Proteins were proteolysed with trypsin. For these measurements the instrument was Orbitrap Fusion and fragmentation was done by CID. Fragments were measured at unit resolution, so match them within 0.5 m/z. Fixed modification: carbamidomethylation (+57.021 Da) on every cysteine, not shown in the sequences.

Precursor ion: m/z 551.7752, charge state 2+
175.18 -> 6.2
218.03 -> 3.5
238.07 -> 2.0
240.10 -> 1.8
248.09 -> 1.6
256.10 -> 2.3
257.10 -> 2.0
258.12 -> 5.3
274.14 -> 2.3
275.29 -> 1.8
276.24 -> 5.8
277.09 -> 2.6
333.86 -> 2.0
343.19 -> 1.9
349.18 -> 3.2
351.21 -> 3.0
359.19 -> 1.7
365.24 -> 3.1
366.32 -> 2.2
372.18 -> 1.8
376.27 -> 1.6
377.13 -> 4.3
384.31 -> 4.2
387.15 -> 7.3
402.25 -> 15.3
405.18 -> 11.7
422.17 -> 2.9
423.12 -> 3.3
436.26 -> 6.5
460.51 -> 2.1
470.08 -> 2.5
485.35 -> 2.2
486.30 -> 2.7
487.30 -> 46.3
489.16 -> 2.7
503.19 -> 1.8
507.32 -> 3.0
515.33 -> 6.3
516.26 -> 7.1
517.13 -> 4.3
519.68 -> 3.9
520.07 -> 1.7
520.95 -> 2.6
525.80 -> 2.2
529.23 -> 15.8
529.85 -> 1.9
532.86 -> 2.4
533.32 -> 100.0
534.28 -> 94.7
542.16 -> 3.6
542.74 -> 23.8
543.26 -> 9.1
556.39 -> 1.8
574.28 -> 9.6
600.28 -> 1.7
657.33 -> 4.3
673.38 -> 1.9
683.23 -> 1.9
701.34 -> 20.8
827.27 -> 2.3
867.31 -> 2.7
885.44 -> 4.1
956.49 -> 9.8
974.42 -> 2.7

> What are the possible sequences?
RGEADATPSAK [0.99]

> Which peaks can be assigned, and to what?
542.74 is p-H2O 2+ | 701.34 is b7 | 529.23 is b5 | 402.25 is y4 | 956.49 is b10 | 574.28 is y6 | 384.31 is y4-H2O | 885.44 is b9 | 218.03 is y2 | 486.30 is y5-NH3 | 485.35 is y5-H2O | 343.19 is b3 | 600.28 is b6

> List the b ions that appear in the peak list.
b3, b5, b6, b7, b9 and b10.